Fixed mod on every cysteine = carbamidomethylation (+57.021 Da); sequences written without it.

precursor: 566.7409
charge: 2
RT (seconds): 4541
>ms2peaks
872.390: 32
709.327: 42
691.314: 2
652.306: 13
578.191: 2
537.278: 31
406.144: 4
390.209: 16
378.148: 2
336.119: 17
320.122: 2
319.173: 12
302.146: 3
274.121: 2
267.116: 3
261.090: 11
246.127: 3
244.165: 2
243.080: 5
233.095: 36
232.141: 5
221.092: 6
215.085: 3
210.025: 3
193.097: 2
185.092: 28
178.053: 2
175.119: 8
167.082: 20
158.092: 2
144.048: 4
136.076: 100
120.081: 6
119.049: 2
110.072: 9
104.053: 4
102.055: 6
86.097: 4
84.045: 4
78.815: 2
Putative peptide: EMYGDFASGR, 0.99
Monoisotopic mass: 1131.4655 Da
Precursor error: +1.5 ppm
Intensity explained: 80%
Bond coverage: 8 of 9
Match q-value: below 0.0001
Protein's organism: Leishmania tarentolae
Neutral mass: 1131.467 Da
Order taken from the database: E1-M2
What each peak is:
* 175.119 = y1
* 232.141 = y2
* 319.173 = y3
* 390.209 = y4
* 537.278 = y5
* 652.306 = y6
* 709.327 = y7
* 872.390 = y8
* 261.090 = b2
* 158.092 = y1-NH3
* 302.146 = y3-NH3
* 691.314 = y7-H2O
* 243.080 = b2-H2O
* 406.144 = b3-H2O
* 578.191 = b5-H2O
* 102.055 = a1
* 233.095 = a2
* 193.097 = YG-CO internal
* 221.092 = YG internal
* 320.122 = GDF internal
* 336.119 = YGD internal
* 84.045 = immonium E-H2O
* 104.053 = immonium M
* 120.081 = immonium F
* 136.076 = immonium Y

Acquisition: Organisms in this study: Leishmania tarentolae and Trypanosoma cruzi cruzi. Protease used: trypsin. The mass spectrometer used was Q Exactive, with HCD as the fragmentation method.